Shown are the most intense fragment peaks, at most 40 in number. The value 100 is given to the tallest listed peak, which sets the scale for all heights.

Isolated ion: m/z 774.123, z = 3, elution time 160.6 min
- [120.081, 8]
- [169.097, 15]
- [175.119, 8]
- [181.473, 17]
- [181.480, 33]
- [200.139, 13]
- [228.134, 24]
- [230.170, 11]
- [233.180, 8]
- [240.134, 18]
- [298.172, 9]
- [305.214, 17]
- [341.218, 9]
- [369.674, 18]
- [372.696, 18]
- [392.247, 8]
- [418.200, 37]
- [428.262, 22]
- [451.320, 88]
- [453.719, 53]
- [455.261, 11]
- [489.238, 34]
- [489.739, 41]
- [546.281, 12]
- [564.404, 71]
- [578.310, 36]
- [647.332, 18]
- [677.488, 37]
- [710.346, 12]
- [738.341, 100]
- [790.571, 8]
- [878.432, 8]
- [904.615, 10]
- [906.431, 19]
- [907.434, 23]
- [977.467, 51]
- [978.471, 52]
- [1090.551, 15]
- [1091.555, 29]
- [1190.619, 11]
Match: (tmtpro)-SGEC(cam)PAALVGGINLLLK(tmtpro) - 0.99
Molecular formula: C91[13C]14H180N22[15N]4O29S
Cleavages seen: 11 of 16
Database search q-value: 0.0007
Precursor neutral mass: 2319.347 Da
Residues the ladder does not order: G2-E3, P5-A6, V9-I12
Fragment matches: 169.097 = int PA; 200.139 = int IN-CO; 228.134 = int IN; 240.134 = int PAA; 305.214 = whole tag; 341.218 = int INL; 392.247 = b1; 451.320 = y1; 564.404 = y2; 578.310 = b3; 677.488 = y3; 710.346 = a4; 738.341 = b4; 790.571 = y4; 878.432 = a6; 904.615 = y5; 906.431 = b6; 977.467 = b7; 978.471 = b7 iso1; 1090.551 = b8

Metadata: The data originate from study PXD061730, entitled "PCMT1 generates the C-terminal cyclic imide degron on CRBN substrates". The study covers Homo sapiens and Mus musculus. Sample conditions: run type: fraction series; material: hippocampus; tmt channels: wild type and Crbn knockout mice (4 each); fraction: 7. Digestion protease: trypsin. Instrument and fragmentation method: Orbitrap Eclipse, HCD.